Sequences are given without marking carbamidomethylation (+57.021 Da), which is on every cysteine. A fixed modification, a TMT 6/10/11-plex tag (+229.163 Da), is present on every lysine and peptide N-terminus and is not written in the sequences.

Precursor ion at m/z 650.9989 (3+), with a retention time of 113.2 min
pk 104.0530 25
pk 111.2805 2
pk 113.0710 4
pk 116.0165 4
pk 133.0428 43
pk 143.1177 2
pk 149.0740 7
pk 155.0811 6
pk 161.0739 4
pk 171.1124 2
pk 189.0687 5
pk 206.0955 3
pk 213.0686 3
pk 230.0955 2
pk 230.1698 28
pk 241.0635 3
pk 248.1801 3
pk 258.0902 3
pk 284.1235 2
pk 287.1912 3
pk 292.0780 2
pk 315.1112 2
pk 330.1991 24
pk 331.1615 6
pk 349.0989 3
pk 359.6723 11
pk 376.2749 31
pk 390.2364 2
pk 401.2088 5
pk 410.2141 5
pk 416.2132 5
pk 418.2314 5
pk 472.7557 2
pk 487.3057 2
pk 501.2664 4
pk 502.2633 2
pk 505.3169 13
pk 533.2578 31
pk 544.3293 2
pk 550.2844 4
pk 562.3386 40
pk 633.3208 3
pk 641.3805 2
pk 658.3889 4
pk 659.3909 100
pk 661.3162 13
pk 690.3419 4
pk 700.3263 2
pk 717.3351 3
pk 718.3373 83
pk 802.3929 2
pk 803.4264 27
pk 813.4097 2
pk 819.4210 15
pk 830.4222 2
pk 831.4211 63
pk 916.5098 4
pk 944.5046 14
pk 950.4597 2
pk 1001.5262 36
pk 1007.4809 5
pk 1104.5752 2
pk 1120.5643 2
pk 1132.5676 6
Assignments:
376.27 → y1
505.32 → y2
562.34 → y3
659.39 → y4
330.20 → y4(2+)
819.42 → y5
410.21 → y5(2+)
950.46 → y6
1007.48 → y7
1120.56 → y8
287.19 → b1
418.23 → b2
533.26 → b3
661.32 → b4
718.34 → b5
831.42 → b6
944.50 → b7
1001.53 → b8
1132.57 → b9
487.31 → y2-H2O
544.33 → y3-H2O
641.38 → y4-H2O
802.39 → y5-NH3
401.21 → y5-H2O(2+)
700.33 → b5-H2O
813.41 → b6-H2O
390.24 → a2
633.32 → a4
690.34 → a5
803.43 → a6
916.51 → a7
1104.58 → a9
143.12 → internal GL-CO
155.08 → internal PG
161.07 → internal GM-CO
171.11 → internal GL
189.07 → internal GM
230.10 → internal CP-CO
258.09 → internal CP
284.12 → internal PGE
292.08 → internal MC
315.11 → internal CPG
349.10 → internal GMC
104.05 → imm. M
133.04 → imm. C(cam)
230.17 → whole tag
Top hit: GMDQGLLGMCPGEK (prob. 99%)
Share of listed intensity explained: 91% | Cleavages seen: 13 of 13 | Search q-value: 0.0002 | Stretches of unproven order: none

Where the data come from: Taxonomy: Mus musculus. Sample details: material: primary lung fibroblasts; tmt channels: control, hypoosmotic, hyperosmotic, low temperature, high temperature (duplicates) mixed in one run. Digested with trypsin. MS2 spectra: HCD, acquired on Q Exactive.